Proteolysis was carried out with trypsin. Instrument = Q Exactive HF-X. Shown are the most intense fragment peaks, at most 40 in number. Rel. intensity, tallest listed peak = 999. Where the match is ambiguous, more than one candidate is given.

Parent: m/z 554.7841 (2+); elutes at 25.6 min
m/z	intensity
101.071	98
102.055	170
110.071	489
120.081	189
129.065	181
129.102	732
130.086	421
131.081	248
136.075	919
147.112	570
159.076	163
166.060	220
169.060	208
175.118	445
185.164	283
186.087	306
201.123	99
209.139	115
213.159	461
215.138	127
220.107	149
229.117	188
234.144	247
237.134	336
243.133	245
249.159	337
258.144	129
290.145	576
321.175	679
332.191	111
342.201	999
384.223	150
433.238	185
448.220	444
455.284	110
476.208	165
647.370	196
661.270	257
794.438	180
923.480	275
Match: GQEFTITGQK (almost certain)
Modifications: none
Calculated monoisotopic mass: 1107.5560 Da
Cleavages seen: 6 of 9
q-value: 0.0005
Observed mass: 1107.554 Da
Stretches of unproven order: G1-Q2, T5-I6, G8-Q9
Peak annotations:
147.112	y1
332.191	y3
433.238	y4
647.370	y6
794.438	y7
923.480	y8
186.087	b2
129.102	y1-H2O
130.086	y1-NH3
258.144	y2-NH3
169.060	b2-NH3
101.071	Q immonium
102.055	E immonium
120.081	F immonium